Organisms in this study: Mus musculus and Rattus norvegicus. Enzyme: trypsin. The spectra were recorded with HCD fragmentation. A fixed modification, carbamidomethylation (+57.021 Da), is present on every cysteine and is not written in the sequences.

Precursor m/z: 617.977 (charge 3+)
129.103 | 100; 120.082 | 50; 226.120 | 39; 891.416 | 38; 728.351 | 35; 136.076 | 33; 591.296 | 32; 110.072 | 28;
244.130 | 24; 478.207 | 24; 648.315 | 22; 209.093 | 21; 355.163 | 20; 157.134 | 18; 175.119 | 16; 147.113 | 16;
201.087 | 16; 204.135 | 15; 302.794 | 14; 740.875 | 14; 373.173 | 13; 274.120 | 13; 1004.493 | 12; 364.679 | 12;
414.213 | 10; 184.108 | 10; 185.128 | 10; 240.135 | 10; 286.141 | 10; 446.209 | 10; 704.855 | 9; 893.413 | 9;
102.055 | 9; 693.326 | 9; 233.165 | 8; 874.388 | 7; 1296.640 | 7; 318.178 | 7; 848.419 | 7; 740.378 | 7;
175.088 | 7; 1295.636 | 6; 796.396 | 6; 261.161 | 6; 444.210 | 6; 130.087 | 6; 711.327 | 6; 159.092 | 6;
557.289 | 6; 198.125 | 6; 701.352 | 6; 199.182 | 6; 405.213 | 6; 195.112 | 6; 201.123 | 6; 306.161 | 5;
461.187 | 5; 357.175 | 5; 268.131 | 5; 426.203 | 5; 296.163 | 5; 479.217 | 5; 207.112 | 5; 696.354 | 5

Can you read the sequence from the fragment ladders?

The 3+ precursor at m/z 617.977 corresponds to a neutral mass of 1850.909 Da.

Beginning at water plus a proton (19.018), read the y ions from the C-terminus:
y1 147.113: +128.095 = K
y2 204.135: +57.022 = G
y3 318.178: +114.043 = N
y4 478.207: +160.029 = C(+57.02)
y5 591.296: +113.089 = L/I
y6 728.351: +137.055 = H
y7 891.416: +163.065 = Y
y8 1004.493: +113.077 = L/I
Last y -> MH+ (whole peptide): 847.42 = residues left unassigned

b series, N-terminal end first, starting from the mass of a proton (1.007):
b2 244.130: +243.123 = maybe D + K, or R + S; order not shown
b3 373.173: +129.043 = E
b4 444.210: +71.037 = A
b5 557.289: +113.079 = L/I
b7 701.352: +144.063 = maybe G + S; order not shown
b8 848.419: +147.067 = F

Partial sequence: {243.123}EAL{144.063}FLYHLCNGK. L is written for L/I.

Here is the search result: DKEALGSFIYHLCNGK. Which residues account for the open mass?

243.123 Da is DK, whose residues add up to 243.122.
144.063 Da is GS, whose residues add up to 144.053.
The whole peptide comes to 1850.899 Da, against 1850.909 measured.

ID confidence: 0.99
Matched peaks: y1-H2O+ 129.103, imm F 120.082, b2-H2O+ 226.120, y7+ 891.416, y6+ 728.351, imm Y 136.076, y5+ 591.296, imm H 110.072, b2+ 244.130, y4+ 478.207, y11++ 648.315, b3-H2O+ 355.163, AL-CO internal 157.134, y1+ 147.113, EA internal 201.087, y2+ 204.135, b3+ 373.173, LC internal 274.120, y8+ 1004.493, y6++ 364.679, IYH internal 414.213, AL internal 185.128, y7++ 446.209, y12++ 704.855, imm E 102.055, FI-CO internal 233.165, y7-NH3+ 874.388, y11+ iso1 1296.640, y3+ 318.178, b8+ 848.419, y13++ 740.378, y11+ 1295.636, y14-NH3++ 796.396, FI internal 261.161, b4+ 444.210, y1-NH3+ 130.087, y6-NH3+ 711.327, b5+ 557.289, b7+ 701.352, LGSF internal 405.213, y4-NH3+ 461.187, b4-H2O+ 426.203, y12-NH3++ 696.354